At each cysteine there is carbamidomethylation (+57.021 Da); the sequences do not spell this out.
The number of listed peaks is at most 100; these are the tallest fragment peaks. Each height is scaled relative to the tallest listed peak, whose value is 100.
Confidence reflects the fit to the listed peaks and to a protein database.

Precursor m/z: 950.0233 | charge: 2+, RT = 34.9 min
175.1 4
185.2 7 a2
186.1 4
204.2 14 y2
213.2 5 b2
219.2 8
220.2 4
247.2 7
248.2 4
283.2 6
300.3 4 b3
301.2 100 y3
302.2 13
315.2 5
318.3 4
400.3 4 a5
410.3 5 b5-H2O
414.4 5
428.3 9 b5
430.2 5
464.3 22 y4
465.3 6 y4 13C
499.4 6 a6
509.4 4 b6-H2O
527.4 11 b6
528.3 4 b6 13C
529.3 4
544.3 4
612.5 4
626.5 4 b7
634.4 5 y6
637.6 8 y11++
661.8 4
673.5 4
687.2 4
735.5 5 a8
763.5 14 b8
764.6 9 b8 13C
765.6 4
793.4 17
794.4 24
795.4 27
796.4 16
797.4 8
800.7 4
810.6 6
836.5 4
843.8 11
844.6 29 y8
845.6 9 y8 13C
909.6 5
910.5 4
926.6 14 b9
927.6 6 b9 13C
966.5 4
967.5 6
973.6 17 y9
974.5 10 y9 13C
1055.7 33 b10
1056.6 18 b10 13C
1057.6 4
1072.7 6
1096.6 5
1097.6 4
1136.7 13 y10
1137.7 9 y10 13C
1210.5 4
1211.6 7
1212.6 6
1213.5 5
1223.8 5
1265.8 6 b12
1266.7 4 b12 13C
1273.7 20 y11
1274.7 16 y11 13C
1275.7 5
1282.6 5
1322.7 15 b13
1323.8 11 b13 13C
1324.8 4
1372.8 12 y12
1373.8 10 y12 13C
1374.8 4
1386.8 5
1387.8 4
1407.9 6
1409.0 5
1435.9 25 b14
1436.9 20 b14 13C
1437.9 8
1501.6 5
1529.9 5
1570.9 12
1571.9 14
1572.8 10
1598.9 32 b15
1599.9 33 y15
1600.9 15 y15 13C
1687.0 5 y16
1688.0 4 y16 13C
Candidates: {"LVSAGVVHYEPLGLYPGK": "very strong, 99%"}
Precursor mass error: +1.0 ppm | Intensity explained: 63% | Cleavages seen: 13 of 17 | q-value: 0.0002 | Observed mass: 1898.032 Da | Order not shown by the fragments: L1-V2, A4-G5, P11-L12, G17-K18

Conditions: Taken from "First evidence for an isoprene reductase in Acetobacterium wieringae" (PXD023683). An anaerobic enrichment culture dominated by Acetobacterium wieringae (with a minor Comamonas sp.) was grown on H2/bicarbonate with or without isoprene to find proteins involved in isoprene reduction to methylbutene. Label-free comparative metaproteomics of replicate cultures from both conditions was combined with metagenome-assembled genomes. The sample: organism: enrichment culture (Acetobacterium wieringae and Comamonas sp.); material: cells; medium: H2/bicarbonate minimal medium; treatment: isoprene; time: 10 days. The digesting enzyme was trypsin. The peptide ions were fragmented by HCD; the mass spectrometer was Orbitrap Fusion Lumos. Expect fragment mass errors of up to 0.5 m/z.